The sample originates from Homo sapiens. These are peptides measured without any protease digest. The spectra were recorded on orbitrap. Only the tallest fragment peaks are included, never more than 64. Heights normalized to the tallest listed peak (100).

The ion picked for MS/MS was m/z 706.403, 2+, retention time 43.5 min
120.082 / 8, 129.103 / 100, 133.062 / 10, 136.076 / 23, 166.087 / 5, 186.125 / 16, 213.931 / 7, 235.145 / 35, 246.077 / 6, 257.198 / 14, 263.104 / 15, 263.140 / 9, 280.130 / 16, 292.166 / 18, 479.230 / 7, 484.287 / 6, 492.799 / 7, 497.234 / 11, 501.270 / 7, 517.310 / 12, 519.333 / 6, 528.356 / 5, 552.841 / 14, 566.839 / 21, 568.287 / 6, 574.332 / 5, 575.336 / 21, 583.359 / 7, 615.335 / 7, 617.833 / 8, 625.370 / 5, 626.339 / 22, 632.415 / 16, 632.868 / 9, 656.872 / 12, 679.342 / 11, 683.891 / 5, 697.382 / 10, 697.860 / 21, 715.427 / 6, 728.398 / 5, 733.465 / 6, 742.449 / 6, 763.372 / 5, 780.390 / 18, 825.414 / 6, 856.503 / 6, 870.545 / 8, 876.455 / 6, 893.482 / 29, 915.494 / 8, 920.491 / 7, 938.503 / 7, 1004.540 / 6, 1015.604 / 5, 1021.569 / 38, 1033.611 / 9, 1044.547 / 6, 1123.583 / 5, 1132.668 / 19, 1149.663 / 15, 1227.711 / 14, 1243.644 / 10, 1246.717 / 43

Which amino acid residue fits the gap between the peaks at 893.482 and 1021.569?
The gap is 128.087, which matches lysine (K), residue mass 128.095.

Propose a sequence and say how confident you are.
VYKKLTGKDVNF
Conf.: very high

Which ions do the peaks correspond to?
| m/z | ion |
|---|---|
| 120.082 | immonium F |
| 136.076 | immonium Y |
| 166.087 | y1 |
| 186.125 | internal-GK |
| 235.145 | a2 |
| 257.198 | internal-KK |
| 263.104 | y2-NH3 |
| 263.140 | b2 |
| 280.130 | y2 |
| 292.166 | internal-YK |
| 517.310 | b9++ |
| 519.333 | b4 |
| 566.839 | b10++ |
| 575.336 | y10++ |
| 632.415 | b5 |
| 656.872 | y11++ |
| 679.342 | y6 |
| 733.465 | b6 |
| 763.372 | y7-NH3 |
| 780.390 | y7 |
| 876.455 | y8-NH3 |
| 893.482 | y8 |
| 1004.540 | y9-NH3 |
| 1015.604 | b9-H2O |
| 1021.569 | y9 |
| 1033.611 | b9 |
| 1132.668 | b10 |
| 1149.663 | y10 |
| 1246.717 | b11 |